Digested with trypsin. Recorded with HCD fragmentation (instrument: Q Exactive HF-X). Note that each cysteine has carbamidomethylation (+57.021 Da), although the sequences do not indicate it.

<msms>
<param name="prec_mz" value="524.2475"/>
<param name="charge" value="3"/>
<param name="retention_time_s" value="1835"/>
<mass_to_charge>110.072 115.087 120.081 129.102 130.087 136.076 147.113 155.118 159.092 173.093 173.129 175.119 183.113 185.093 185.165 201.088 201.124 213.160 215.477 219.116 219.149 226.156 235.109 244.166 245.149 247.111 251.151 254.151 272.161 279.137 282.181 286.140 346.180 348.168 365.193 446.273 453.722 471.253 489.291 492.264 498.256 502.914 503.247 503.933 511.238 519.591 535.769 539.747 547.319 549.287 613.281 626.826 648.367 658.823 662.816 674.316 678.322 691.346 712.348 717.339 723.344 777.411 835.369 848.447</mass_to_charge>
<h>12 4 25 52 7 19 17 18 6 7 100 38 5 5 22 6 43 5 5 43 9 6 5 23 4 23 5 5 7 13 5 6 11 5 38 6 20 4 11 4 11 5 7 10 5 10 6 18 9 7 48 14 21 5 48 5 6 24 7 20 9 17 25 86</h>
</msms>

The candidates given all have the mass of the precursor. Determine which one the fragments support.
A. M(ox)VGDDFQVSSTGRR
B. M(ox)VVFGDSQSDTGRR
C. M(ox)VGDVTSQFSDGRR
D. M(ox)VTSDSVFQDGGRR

M(ox)VVFGDSQSDTGRR (B). Matching b and y ions: 6 for A, 12 for B, 4 for C and 4 for D.

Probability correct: 99%
Labelled peaks: 175.119 = y1, 489.291 = y4, 245.149 = y4++, 691.346 = y6, 453.722 = y8++, 511.238 = y9++, 539.747 = y10++, 613.281 = y11++, 662.816 = y12++, 712.348 = y13++, 247.111 = b2, 346.180 = b3, 674.316 = y6-NH3, 183.113 = b2-CH4SO, 282.181 = b3-CH4SO, 219.116 = a2, 502.914 = p-CH4SO+++, 120.081 = imm(F), 503.247 = p-CH4SO+++ M+1